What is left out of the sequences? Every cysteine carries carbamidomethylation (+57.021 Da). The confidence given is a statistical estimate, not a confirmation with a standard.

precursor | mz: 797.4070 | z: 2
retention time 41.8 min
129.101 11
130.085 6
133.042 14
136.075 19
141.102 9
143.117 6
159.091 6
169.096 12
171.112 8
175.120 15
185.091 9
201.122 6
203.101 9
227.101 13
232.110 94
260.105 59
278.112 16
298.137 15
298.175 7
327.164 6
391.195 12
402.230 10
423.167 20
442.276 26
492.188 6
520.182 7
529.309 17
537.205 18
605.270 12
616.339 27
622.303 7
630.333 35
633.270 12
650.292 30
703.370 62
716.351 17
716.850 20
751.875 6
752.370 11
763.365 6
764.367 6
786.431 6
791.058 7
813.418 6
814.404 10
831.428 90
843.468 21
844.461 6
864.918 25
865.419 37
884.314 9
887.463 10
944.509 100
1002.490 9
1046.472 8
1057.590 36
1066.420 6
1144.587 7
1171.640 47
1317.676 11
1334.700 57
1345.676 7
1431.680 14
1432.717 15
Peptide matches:
1. CVYNLLQSSSPAVR [confident, 99%]
Mods: only the fixed ones; Molecular formula: C68H112N20O22S; Calculated monoisotopic mass: 1592.7981 Da; Matched intensity: 68%; Backbone bonds with an ion: 10 of 13; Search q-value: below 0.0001; Species: Caenorhabditis elegans
Interpreted peaks:
* 133.042 = a1
* 136.075 = immonium Y
* 141.102 = int(PA-CO)
* 143.117 = int(AV-CO)
* 169.096 = int(PA)
* 171.112 = int(AV)
* 175.120 = y1
* 185.091 = int(SP)
* 232.110 = a2
* 260.105 = b2
* 278.112 = int(YN)
* 391.195 = int(YNL)
* 423.167 = b3
* 442.276 = y4
* 520.182 = b4-NH3
* 529.309 = y5
* 537.205 = b4
* 616.339 = y6
* 622.303 = a5
* 633.270 = b5-NH3
* 650.292 = b5
* 703.370 = y7
* 813.418 = y8-H2O
* 814.404 = y8-NH3
* 831.428 = y8
* 944.509 = y9
* 1057.590 = y10
* 1171.640 = y11
* 1317.676 = y12-NH3
* 1334.700 = y12

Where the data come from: The sample was prepared from Caenorhabditis elegans. The sample: material: embryos; treatment: heat stress (26 °C); extract: GFP-Trap immunoprecipitation. For digestion, trypsin was used. Acquisition details: instrument Orbitrap Exploris 480, fragmentation HCD.